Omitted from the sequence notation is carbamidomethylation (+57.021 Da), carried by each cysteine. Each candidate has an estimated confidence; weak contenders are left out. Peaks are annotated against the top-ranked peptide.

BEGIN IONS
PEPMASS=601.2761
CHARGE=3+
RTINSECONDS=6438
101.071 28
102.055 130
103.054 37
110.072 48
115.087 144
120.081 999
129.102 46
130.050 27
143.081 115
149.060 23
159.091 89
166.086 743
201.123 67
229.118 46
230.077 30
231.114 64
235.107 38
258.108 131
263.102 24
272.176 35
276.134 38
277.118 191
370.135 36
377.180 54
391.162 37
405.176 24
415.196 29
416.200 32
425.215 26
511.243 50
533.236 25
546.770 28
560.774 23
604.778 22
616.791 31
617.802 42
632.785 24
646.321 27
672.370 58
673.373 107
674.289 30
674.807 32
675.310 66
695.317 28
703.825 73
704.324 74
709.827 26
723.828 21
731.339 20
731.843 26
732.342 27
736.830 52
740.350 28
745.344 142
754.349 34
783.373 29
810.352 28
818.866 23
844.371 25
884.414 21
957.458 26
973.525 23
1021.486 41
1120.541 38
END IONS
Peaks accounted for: 101.071 immonium Q; 102.055 immonium E; 110.072 immonium H; 115.087 a2; 120.081 immonium F; 143.081 b2; 166.086 y1; 230.077 ND internal; 235.107 DF-CO internal; 258.108 b3; 263.102 DF internal; 276.134 FQ internal; 277.118 y2-H2O; 377.180 a4; 391.162 DFQ internal; 405.176 b4; 511.243 b9(2+); 533.236 b5; 560.774 b10(2+); 617.802 b11(2+); 646.321 b6; 675.310 b12(2+); 695.317 b13-NH3(2+); 703.825 b13(2+); 704.324 b13(2+) iso1; 745.344 b14-H2O(2+); 754.349 b14(2+); 783.373 b7; 810.352 b15-NH3(2+); 818.866 b15(2+); 884.414 b8; 1021.486 b9; 1120.541 b10
Possible peptides:
#1 AADFQLHTHVNDGTEF (confidence 0.99)
Modifications: none | Formula: C79H112N22O27 | Precursor error: -0.1 ppm | Matched intensity: 75% | Cleavages seen: 14 of 15 | From protein: Non-selective voltage-gated ion channel VDAC3 (VDAC3, Q9Y277) | Protein positions: 175-190 | Protein's organism: Homo sapiens | Precursor neutral mass: 1800.806 Da | Order taken from the database: none

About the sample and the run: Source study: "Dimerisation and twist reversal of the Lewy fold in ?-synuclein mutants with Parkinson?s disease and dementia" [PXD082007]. Sampled organism(s): Homo sapiens. Conditions of this sample: material: brain; extract: sarkosyl-insoluble fraction; method: label-free LC-MS/MS, Q Exactive Plus. The peptides result from digestion with trypsin. Precursors were fragmented using HCD.